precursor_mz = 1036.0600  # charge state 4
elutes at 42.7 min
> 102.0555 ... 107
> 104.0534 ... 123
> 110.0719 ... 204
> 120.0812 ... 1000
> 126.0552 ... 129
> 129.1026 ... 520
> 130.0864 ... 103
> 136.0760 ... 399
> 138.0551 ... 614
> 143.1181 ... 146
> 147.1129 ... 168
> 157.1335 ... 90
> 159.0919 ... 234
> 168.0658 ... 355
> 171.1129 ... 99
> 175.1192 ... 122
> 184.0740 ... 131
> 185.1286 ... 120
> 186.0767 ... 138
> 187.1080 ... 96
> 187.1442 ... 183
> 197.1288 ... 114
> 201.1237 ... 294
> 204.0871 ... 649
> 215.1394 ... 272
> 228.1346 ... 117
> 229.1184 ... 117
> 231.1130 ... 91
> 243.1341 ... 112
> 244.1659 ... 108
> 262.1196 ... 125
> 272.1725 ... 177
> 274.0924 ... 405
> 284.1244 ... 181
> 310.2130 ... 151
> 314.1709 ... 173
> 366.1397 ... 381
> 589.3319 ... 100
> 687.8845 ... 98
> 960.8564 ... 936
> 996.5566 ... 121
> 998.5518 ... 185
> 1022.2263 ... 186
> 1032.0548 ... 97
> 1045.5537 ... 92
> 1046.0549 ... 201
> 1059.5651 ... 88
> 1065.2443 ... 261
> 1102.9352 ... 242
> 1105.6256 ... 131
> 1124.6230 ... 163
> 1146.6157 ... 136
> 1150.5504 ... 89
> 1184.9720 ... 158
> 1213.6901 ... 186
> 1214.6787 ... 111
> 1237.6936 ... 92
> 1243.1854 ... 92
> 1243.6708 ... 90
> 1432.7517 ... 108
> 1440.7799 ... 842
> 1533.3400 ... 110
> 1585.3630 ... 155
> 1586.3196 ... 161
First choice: LTLNFNMLEALPEGLFQHLAALESLHLQGNQLQALPR at M+1 [80%]; else LTLNFN(deam)MLEALPEGLFQHLAALESLHLQGNQLQALPR [5%]
The extra dalton could be deamidation or an isotope peak.
Protein: Carboxypeptidase N subunit 2 (CPN2, P22792); Protein's organism: Homo sapiens; Neutral mass: 4140.211 Da (M+1 peak)
Annotated peaks, assuming the first:
102.0555 → E immonium
104.0534 → M immonium
110.0719 → H immonium
120.0812 → F immonium
143.1181 → int GL-28
157.1335 → int AL-28
171.1129 → int GL
175.1192 → y1
185.1286 → int AL
187.1442 → a2
197.1288 → b2-18
201.1237 → int SL
215.1394 → b2
228.1346 → int LN
243.1341 → int LE
262.1196 → int NF
272.1725 → y2
284.1244 → int PEG
310.2130 → b3-18
314.1709 → int LEA
589.3319 → b5
687.8845 → y12(2+)
960.8564 → y26(3+)
996.5566 → y9
998.5518 → y27(3+)
1022.2263 → y28(3+)
1065.2443 → y29(3+)
1102.9352 → y30(3+)
1124.6230 → y10
1146.6157 → y31(3+)
1237.6936 → y11
1440.7799 → y26(2+)

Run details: This sample is of Homo sapiens origin. Plasma diluted, SDC reduction/alkylation, trypsin/LysC digestion, StageTip cleanup on automated platform; EASY-nLC 1000, 40 cm C18 column, 45 min gradient, Q Exactive HF, positive mode, top15 DDA. Recorded for this sample: material: blood plasma; clinical group: obesity; extract: undepleted plasma digest. Peptides were produced with trypsin as the protease. Fragmentation was carried out by HCD.